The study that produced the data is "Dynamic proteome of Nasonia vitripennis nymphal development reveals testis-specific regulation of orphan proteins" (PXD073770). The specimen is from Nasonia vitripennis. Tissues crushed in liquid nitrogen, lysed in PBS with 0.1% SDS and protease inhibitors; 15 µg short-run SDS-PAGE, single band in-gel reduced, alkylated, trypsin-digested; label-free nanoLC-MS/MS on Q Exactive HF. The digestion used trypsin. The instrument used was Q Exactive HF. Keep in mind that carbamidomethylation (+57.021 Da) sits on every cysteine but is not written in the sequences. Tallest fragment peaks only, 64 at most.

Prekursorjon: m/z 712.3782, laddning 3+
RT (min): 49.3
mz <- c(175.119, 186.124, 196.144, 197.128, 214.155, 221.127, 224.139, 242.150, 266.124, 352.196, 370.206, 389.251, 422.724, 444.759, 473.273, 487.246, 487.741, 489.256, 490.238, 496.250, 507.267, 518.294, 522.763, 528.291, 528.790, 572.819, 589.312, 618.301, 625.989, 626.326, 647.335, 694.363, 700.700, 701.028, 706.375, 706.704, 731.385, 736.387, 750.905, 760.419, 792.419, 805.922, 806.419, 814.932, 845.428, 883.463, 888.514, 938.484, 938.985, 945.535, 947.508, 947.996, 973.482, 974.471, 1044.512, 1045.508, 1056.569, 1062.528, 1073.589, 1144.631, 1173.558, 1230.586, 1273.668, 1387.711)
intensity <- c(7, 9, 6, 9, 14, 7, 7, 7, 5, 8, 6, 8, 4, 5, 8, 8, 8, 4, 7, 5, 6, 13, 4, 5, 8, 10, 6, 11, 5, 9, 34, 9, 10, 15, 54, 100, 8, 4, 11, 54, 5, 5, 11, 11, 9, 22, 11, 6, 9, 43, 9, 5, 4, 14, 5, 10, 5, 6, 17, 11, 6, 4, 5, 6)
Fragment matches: 706.70: precursor-17(3+), 706.38: precursor-18(3+), 760.42: y_6, 945.54: y_8, 647.34: y_5, 883.46: y_15(2+), 1073.59: y_9, 214.16: a_2, 974.47: b_8-17, 518.29: y_4, 750.91: y_13(2+), 618.30: b_5-17, 814.93: y_14(2+), 888.51: y_7, 1144.63: y_10, 806.42: y_14-17(2+), 572.82: y_10(2+), 1045.51: b_9-17, 186.12: y_3-18(2+), 694.36: y_12(2+), 938.99: y_16-17(2+), 845.43: b_7-17, 487.25: b_8-18(2+), 528.79: y_9-17(2+), 473.27: y_8(2+), 731.39: b_6-17, 352.20: b_3-18, 487.74: b_8-17(2+), 389.25: y_3, 224.14: b_2-18, 490.24: b_4-17, 175.12: y_1, 242.15: b_2, 507.27: b_4, 938.48: y_16-18(2+), 589.31: y_15(3+), 370.21: b_3, 1062.53: b_9, 1173.56: b_10-17, 1387.71: y_12, 444.76: y_7(2+), 1056.57: y_9-17, 1044.51: b_9-18, 496.25: b_8(2+), 1273.67: y_11, 528.29: y_9-18(2+), 805.92: y_14-18(2+), 266.12: internal QH, 522.76: b_9-18(2+), 1230.59: b_11-17, 736.39: b_13-17(2+), 489.26: b_4-18, 422.72: b_7-18(2+), 973.48: b_8-18
Best match: QLQHQLNEAQGKIEELTR
Match probability: 99%
Lower-ranked matches: nothing close
Error: -0.1 ppm
Share of listed intensity explained: 90%
Cleavages seen: 15 of 17
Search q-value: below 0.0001